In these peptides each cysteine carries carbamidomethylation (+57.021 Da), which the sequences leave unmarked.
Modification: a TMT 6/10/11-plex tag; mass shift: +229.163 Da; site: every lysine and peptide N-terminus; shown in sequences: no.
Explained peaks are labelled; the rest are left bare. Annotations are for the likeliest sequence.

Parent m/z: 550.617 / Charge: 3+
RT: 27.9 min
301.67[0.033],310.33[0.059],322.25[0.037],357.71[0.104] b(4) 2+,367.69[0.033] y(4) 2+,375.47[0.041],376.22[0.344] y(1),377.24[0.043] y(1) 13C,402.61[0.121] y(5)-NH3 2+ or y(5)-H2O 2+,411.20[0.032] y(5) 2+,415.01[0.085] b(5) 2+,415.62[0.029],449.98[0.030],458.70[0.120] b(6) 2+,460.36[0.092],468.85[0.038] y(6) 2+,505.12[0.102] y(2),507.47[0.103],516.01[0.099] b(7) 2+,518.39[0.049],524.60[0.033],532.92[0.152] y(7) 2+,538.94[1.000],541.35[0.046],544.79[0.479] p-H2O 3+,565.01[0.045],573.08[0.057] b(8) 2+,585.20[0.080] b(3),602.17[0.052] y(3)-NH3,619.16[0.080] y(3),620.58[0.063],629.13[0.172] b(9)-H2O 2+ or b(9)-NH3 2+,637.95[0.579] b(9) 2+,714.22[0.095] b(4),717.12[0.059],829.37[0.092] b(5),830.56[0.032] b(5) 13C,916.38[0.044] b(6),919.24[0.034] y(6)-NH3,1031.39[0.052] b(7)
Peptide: LNQEDSDNEK
Match probability: 0.99
Bond coverage: 7 of 9
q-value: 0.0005
Taxon: Mus musculus
Measured neutral mass: 1648.829 Da
Residues the ladder does not order: L1-Q3

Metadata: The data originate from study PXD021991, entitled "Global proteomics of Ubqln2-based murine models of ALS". Species in the dataset: Homo sapiens and Mus musculus. Sample details: material: hippocampus; tmt channels: Ubqln2 knockout and wild type littermates mixed; method: TMT10-plex SPS-MS3, Orbitrap Fusion; fraction: 7. The proteins were cleaved with trypsin. MS/MS fragmentation: CID. Fragments were measured at unit resolution, so match them within 0.5 m/z.